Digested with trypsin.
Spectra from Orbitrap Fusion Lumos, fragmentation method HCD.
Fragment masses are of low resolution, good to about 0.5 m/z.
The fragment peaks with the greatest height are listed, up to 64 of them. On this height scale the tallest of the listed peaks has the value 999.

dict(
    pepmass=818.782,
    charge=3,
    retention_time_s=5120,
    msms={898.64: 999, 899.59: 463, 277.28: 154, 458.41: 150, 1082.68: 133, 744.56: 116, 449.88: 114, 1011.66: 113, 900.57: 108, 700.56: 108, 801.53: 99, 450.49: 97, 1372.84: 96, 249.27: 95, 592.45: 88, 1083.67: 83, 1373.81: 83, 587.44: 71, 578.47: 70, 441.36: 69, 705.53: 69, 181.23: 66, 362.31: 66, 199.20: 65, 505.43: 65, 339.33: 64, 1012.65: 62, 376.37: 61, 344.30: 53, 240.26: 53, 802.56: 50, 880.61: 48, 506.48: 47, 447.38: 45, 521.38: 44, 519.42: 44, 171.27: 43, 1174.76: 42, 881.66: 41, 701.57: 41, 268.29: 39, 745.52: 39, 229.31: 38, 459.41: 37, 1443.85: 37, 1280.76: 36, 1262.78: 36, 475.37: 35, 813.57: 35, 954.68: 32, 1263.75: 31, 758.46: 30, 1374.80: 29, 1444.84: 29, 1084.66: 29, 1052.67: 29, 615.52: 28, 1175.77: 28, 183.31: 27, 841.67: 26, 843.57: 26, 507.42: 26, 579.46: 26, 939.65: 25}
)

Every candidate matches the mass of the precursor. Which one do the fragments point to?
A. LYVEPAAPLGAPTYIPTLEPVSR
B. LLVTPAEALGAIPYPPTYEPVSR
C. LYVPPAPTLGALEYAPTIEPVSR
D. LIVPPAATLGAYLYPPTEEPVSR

A, peptide LYVEPAAPLGAPTYIPTLEPVSR. b and y ions matched: 21 for A, 5 for B, 11 for C and 9 for D.

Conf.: 99%
Labelled peaks: y3(2+) (181.23), a2 (249.27), b2 (277.28), y3-17 (344.30), b3 (376.37), y4-17 (441.36), y8(2+) (449.88), y4 (458.41), y4 13C (459.41), b4 (505.43), y5 (587.44), y6 (700.56), y6 13C (701.57), b7 (744.56), b7 13C (745.52), y7 (801.53), y7 13C (802.56), b8 (841.67), y8-18 (880.61), y8 (898.64), y8 13C (899.59), b9 (954.68), y9 or b10 (1011.66), b11 (1082.68), b11 13C (1083.67), y10 (1174.76), y10 13C (1175.77), b13-18 (1262.78), b13-18 13C (1263.75), b13 (1280.76), y12 (1372.84), y12 13C (1373.81)